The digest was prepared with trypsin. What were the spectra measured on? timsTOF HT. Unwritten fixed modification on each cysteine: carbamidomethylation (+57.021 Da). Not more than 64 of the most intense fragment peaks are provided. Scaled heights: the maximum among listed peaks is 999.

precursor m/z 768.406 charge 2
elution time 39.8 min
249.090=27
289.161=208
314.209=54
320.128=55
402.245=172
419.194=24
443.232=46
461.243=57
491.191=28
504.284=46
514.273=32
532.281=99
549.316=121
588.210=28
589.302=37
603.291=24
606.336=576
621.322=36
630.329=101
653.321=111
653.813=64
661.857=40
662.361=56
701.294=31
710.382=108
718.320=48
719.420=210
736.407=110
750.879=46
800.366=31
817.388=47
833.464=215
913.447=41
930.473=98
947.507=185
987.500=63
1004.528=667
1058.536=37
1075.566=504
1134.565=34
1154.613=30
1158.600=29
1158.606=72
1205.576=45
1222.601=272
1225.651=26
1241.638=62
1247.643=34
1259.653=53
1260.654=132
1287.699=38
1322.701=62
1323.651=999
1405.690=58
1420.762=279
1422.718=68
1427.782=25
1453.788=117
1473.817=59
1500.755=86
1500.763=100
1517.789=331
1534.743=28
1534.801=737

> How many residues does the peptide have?
Its length is 15 residues.

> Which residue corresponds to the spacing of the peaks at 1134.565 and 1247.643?
The gap comes to 113.078. The residue that fits is leucine or isoleucine (L/I), residue mass 113.084.

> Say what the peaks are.
289.161	y3
402.245	y4
549.316	y5
606.336	y6
719.420	y7
833.464	y8
947.507	y9
1004.528	y10
1075.566	y11
1222.601	y12
1323.651	y13
1422.718	y14
314.209	b3
461.243	b4
532.281	b5
589.302	b6
817.388	b8
930.473	b9
987.500	b10
1134.565	b11
1247.643	b12
1058.536	y11-NH3
1158.606	y12-CH4SO
1205.576	y12-NH3
603.291	y12-NH3++
1259.653	y13-CH4SO
653.321	y13-H2O++
653.813	y13-NH3++
1405.690	y14-NH3
443.232	b4-H2O
514.273	b5-H2O
800.366	b8-NH3
913.447	b9-NH3
504.284	a5
736.407	parent-CH4SO++
249.090	int(TM(ox))
320.128	int(TM(ox)A)
419.194	int(VTM(ox)A)

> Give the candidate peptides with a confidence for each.
1) LVTM(ox)AGNNLGFIGGR: 0.99